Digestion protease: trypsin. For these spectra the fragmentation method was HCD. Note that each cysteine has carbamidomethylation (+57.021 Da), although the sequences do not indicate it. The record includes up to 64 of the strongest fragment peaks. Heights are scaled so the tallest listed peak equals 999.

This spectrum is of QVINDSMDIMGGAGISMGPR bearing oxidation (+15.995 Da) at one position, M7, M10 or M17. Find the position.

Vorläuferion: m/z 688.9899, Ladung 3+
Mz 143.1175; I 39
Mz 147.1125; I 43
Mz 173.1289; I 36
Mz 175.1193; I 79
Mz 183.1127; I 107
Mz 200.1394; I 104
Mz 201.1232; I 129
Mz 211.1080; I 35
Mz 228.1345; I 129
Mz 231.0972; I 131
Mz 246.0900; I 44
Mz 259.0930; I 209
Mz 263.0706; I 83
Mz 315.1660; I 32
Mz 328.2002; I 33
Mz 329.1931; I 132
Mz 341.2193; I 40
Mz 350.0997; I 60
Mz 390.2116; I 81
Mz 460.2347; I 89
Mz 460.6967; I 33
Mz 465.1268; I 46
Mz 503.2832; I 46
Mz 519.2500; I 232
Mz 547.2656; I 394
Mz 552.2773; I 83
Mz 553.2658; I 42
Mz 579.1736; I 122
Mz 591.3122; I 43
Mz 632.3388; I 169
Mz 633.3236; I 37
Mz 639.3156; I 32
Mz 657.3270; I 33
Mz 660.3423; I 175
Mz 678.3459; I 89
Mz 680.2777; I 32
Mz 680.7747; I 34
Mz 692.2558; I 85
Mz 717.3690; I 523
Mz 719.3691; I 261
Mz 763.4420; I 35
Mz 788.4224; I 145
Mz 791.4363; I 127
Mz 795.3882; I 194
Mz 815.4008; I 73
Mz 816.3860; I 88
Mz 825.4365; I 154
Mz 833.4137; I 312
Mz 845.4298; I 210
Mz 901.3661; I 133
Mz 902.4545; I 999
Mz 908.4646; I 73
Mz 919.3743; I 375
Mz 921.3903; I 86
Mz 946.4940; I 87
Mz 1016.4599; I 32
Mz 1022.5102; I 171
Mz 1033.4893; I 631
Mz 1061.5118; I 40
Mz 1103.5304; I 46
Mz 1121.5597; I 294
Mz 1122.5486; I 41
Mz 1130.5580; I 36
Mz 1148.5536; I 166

Checked against b8 at 919.3743 and y11 at 1033.4893: M7 fits, no fit for M10. The ions y7 at 717.3690, y10 at 902.4545 and y11 at 1033.4893 fit M7 and not M17. The modified residue is M7: QVINDSM[Oxidation]DIMGGAGISMGPR.

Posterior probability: 98%
Labelled peaks: 173.1289 is int. IS-CO, 175.1193 is y1, 183.1127 is int. IS-H2O, 200.1394 is a2, 201.1232 is int. IS, 211.1080 is b2-NH3, 228.1345 is b2, 246.0900 is int. MGG, 263.0706 is int. M[Oxidation]D, 329.1931 is y3, 341.2193 is b3, 350.0997 is int. DSM[Oxidation], 460.2347 is y4, 465.1268 is int. DSM[Oxidation]D, 547.2656 is y5, 552.2773 is b5-H2O, 553.2658 is b5-NH3, 639.3156 is b6-H2O, 657.3270 is b6, 660.3423 is y6, 717.3690 is y7, 788.4224 is y8, 845.4298 is y9, 901.3661 is b8-H2O, 902.4545 is y10, 919.3743 is b8, 1016.4599 is y11-NH3, 1033.4893 is y11